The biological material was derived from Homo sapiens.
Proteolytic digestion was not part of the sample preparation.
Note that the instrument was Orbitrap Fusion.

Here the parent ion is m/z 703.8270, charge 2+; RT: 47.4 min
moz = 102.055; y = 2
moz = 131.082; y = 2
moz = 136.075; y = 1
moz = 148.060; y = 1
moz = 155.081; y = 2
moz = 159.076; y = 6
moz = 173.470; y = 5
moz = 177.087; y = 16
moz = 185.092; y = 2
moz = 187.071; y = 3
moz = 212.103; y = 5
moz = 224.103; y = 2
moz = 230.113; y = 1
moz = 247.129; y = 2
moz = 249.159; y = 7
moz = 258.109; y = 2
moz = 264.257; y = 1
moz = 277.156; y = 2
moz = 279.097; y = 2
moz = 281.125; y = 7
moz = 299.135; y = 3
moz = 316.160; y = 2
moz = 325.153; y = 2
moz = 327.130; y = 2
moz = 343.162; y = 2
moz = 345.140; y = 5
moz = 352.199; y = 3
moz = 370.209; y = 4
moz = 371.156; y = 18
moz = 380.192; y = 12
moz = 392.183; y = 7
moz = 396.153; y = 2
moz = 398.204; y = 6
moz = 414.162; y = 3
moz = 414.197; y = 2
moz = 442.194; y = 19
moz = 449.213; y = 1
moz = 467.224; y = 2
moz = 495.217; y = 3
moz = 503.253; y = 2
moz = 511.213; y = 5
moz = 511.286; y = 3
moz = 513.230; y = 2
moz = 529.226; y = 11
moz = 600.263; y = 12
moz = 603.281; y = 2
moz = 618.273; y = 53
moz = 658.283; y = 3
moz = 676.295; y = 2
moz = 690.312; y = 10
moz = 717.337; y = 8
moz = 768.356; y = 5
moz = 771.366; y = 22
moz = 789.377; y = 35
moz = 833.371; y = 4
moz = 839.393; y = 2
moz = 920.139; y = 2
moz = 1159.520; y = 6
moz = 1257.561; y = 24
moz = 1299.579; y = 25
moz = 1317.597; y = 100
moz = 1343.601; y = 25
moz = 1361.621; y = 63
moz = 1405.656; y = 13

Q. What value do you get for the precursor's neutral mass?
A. Neutral mass: 1405.639 Da; formula: (m/z − 1.00728) × 2.

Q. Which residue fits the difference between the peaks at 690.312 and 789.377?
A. The spacing comes out at 99.065. That corresponds to valine (V), residue mass 99.068.

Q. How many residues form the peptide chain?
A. 15 residues long.

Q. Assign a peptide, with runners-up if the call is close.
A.
1. IYDPGGSVPSGEASA	high

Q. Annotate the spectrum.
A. {"E immonium": 102.06, "Y immonium": 136.08, "internal-PG": 155.08, "y2-H2O+": 159.08, "y2+": 177.09, "internal-PS": 185.09, "internal-GE": 187.07, "internal-PGG": 212.10, "y3-H2O+": 230.11, "a2+": 249.16, "internal-GEA": 258.11, "b2+": 277.16, "internal-YD": 279.10, "internal-PGGS": 299.14, "internal-DPGG": 327.13, "internal-SGEA": 345.14, "internal-PSGE": 371.16, "b3+": 392.18, "internal-PGGSV": 398.20, "internal-PSGEA": 442.19, "internal-PSGEAS": 529.23, "y7-H2O+": 600.26, "b6+": 603.28, "y7+": 618.27, "b7+": 690.31, "y8+": 717.34, "b8-H2O+": 771.37, "b8+": 789.38, "b12+": 1159.52, "b14-H2O+": 1299.58, "b14+": 1317.60}

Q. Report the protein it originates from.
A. TNFAIP3-interacting protein 1 (TNIP1, Q15025), residues 9 to 23.

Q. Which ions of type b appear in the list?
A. b2, b3, b6, b7, b8, b12 and b14.